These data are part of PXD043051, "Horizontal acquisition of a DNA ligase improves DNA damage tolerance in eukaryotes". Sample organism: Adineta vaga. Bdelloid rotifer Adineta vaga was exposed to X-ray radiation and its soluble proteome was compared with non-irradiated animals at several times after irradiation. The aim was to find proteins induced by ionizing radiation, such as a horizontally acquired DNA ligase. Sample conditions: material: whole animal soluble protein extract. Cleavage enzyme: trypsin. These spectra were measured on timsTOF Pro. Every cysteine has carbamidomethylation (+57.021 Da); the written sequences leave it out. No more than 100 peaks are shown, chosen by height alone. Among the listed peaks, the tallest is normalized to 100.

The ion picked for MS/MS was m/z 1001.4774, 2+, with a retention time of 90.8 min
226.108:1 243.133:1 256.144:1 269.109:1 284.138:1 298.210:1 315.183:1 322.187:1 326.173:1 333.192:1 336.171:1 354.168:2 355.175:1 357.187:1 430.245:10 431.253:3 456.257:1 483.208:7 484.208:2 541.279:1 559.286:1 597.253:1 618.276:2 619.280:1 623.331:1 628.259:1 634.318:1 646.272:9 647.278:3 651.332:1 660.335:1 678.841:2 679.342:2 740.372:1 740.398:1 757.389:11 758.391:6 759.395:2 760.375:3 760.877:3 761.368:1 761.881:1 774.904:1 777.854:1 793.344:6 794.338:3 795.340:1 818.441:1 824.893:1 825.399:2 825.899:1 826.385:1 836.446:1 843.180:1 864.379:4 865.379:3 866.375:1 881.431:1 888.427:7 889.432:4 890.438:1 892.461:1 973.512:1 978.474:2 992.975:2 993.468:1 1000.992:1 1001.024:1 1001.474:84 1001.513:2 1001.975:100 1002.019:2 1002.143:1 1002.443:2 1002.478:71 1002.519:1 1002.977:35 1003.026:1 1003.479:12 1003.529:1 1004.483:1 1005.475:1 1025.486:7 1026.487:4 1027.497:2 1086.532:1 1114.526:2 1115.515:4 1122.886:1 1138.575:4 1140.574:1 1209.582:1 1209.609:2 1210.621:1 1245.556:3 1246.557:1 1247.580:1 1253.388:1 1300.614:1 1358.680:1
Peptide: [-17.0265]-QELEYFALHMPTEPWK (confidence 99%)
Molecular formula: C95H132N20O26S; Share of listed intensity explained: 66%; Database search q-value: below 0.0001; Precursor neutral mass: 2000.940 Da; Order taken from the database: Q1-E2, W15-K16
What each peak is:
int(EL) 243.133
int(PW-CO) 256.144
int(HM) 269.109
int(PW) 284.138
y2-H2O 315.183
int(ALH) 322.187
a3 326.173
y2 333.192
b3 354.168
b3 iso1 355.175
y3 430.245
y3 iso1 431.253
b4 483.208
b4 iso1 484.208
y4-H2O 541.279
y4 559.286
a5 618.276
a5 iso1 619.280
b5-H2O 628.259
b5 646.272
b5 iso1 647.278
y5 660.335
y11 2+ 678.841
y11 2+ iso1 679.342
y6 757.389
y6 iso1 758.391
y6 iso2 759.395
y12 2+ 760.375
y12 2+ iso1 760.877
b13-H2O 2+ 777.854
b6 793.344
y13 2+ 824.893
y13 2+ iso1 825.399
y13 2+ iso2 825.899
b14-H2O 2+ 826.385
b7 864.379
b7 iso1 865.379
b7 iso2 866.375
y14 2+ 881.431
y7 888.427
y7 iso1 889.432
y7 iso2 890.438
parent 2+ 1001.474
parent 2+ iso1 1001.975
y8 1025.486
y8 iso1 1026.487
y8 iso2 1027.497
a9 1086.532
b9 1114.526
y9 1138.575
y10 1209.609
y10 iso1 1210.621
b10 1245.556
b10 iso1 1246.557